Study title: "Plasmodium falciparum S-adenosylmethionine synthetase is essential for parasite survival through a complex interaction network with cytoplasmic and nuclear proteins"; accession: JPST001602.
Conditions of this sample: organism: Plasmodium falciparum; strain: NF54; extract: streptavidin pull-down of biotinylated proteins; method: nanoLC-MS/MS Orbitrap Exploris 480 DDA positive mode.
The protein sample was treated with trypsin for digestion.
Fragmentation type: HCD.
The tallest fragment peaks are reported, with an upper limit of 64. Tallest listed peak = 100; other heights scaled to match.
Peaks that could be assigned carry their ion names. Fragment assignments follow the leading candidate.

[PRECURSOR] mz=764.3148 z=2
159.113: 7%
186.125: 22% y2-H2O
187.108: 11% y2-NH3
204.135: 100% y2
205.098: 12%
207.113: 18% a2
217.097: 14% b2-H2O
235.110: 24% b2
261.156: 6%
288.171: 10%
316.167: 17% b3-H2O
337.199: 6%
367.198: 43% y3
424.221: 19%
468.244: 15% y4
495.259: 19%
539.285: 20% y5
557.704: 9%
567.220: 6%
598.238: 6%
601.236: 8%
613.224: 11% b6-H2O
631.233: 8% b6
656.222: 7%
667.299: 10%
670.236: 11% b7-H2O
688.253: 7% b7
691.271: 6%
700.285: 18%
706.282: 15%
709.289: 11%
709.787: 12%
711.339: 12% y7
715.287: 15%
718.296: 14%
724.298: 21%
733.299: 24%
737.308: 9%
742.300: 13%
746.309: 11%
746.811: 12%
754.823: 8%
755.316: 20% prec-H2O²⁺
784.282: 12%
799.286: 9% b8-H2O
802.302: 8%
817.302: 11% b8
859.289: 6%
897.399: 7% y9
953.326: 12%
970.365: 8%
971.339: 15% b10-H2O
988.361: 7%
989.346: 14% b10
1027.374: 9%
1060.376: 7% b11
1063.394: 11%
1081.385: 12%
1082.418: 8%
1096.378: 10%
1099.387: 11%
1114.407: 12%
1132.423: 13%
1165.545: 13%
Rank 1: FSVSGEGEGDATYGK with an aluminium ion in place of three protons (+23.958 Da) (unlocalised)
P(correct): 90%